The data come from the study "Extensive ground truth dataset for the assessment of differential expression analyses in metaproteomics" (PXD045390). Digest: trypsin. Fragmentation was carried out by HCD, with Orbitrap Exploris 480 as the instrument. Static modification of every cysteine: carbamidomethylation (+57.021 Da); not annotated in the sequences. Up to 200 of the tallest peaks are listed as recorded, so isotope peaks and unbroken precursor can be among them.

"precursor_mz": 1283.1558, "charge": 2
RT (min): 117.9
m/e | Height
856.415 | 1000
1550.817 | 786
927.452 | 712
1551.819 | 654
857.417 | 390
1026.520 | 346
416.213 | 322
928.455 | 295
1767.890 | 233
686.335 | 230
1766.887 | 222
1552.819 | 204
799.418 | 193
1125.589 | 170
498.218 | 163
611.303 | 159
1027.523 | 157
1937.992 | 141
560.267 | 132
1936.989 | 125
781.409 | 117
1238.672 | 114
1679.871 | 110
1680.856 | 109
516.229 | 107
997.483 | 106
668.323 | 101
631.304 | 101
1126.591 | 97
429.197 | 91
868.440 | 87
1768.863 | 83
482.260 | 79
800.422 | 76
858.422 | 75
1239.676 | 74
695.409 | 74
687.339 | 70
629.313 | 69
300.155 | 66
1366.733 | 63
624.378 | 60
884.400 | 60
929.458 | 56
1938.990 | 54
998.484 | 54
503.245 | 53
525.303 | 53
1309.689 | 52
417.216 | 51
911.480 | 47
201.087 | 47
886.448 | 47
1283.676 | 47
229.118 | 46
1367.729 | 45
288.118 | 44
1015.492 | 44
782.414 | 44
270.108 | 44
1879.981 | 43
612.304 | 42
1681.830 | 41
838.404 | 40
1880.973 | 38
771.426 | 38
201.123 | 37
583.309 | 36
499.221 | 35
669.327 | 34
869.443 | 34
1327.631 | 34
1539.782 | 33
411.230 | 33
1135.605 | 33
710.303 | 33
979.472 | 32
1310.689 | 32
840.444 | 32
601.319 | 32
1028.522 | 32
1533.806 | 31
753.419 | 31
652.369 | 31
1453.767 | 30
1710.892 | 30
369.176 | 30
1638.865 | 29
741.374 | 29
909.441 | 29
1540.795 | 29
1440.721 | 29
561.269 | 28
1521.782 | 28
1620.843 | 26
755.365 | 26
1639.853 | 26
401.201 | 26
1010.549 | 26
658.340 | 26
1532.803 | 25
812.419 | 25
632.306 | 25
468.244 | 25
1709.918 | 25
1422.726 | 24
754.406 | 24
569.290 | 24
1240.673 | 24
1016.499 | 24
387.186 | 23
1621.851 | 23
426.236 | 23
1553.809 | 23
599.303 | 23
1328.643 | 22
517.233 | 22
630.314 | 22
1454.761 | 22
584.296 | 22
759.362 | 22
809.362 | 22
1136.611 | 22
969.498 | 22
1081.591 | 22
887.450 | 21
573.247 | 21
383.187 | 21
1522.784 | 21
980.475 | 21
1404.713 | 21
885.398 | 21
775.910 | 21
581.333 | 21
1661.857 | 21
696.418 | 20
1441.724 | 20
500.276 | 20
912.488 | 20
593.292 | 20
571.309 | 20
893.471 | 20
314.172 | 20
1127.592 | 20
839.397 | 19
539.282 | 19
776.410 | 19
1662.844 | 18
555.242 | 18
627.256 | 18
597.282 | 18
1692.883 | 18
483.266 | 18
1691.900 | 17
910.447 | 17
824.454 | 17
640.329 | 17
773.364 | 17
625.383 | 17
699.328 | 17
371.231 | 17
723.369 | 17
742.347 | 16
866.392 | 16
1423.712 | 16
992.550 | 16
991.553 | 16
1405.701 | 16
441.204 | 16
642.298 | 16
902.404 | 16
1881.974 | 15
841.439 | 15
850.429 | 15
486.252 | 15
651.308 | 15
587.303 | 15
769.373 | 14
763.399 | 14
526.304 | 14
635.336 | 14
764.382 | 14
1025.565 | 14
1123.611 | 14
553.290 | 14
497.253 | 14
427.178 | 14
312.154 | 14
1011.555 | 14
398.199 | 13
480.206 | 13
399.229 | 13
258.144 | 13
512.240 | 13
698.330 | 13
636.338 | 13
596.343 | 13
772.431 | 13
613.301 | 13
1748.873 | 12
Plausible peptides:
1. DIAESIGLSEPSGALVVAPQAGSPGDK - 99%
Modifications: none; Theoretical neutral mass: 2564.2970 Da; Share of listed intensity explained: 81%; Bond coverage: 21 of 26; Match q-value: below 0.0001; Precursor neutral mass: 2564.297 Da
Fragment ions: 201.087 -> internal AE, 201.123 -> a2, 229.118 -> b2, 258.144 -> internal SIG, 270.108 -> internal PGD, 288.118 -> internal AES, 300.155 -> b3, 314.172 -> internal IAE, 371.231 -> internal SIGL, 387.186 -> internal ESIG, 398.199 -> y4-H2O, 401.201 -> a4, 416.213 -> y4, 417.216 -> y4 M+1, 426.236 -> internal PSGAL, 429.197 -> b4, 498.218 -> b5-H2O, 499.221 -> b5-H2O M+1, 503.245 -> y5, 516.229 -> b5, 517.233 -> b5 M+1, 525.303 -> internal PSGALV, 526.304 -> internal PSGALV M+1, 560.267 -> y6, 561.269 -> y6 M+1, 601.319 -> a6, 611.303 -> b6-H2O, 612.304 -> b6-H2O M+1, 629.313 -> b6, 630.314 -> b6 M+1, 631.304 -> y7, 632.306 -> y7 M+1, 658.340 -> a7, 668.323 -> b7-H2O, 669.327 -> b7-H2O M+1, 686.335 -> b7, 687.339 -> b7 M+1, 759.362 -> y8, 771.426 -> a8, 772.431 -> a8 M+1, 775.910 -> y17++, 776.410 -> y17++ M+1, 781.409 -> b8-H2O, 782.414 -> b8-H2O M+1, 799.418 -> b8, 800.422 -> b8 M+1, 838.404 -> y9-H2O, 856.415 -> y9, 857.417 -> y9 M+1, 858.422 -> y9 M+2, 868.440 -> b9-H2O, 869.443 -> b9-H2O M+1, 886.448 -> b9, 887.450 -> b9 M+1, 909.441 -> y10-H2O, 910.447 -> y10-H2O M+1, 927.452 -> y10, 928.455 -> y10 M+1, 929.458 -> y10 M+2, 997.483 -> b10-H2O, 998.484 -> b10-H2O M+1, 1015.492 -> b10, 1016.499 -> b10 M+1, 1026.520 -> y11, 1027.523 -> y11 M+1, 1028.522 -> y11 M+2, 1125.589 -> y12, 1126.591 -> y12 M+1, 1127.592 -> y12 M+2, 1238.672 -> y13, 1239.676 -> y13 M+1, 1240.673 -> y13 M+2, 1327.631 -> b14, 1328.643 -> b14 M+1, 1366.733 -> y15, 1367.729 -> y15 M+1, 1440.721 -> b15, 1441.724 -> b15 M+1, 1453.767 -> y16, 1454.761 -> y16 M+1, 1521.782 -> b16-H2O, 1522.784 -> b16-H2O M+1, 1532.803 -> y17-H2O, 1533.806 -> y17-H2O M+1, 1539.782 -> b16, 1540.795 -> b16 M+1, 1550.817 -> y17, 1551.819 -> y17 M+1, 1552.819 -> y17 M+2, 1553.809 -> y17 M+3, 1620.843 -> b17-H2O, 1621.851 -> b17-H2O M+1, 1638.865 -> b17, 1661.857 -> y18-H2O, 1679.871 -> y18, 1748.873 -> y19-H2O, 1766.887 -> y19, 1767.890 -> y19 M+1, 1879.981 -> y20, 1880.973 -> y20 M+1, 1881.974 -> y20 M+2, 1936.989 -> y21, 1937.992 -> y21 M+1, 1938.990 -> y21 M+2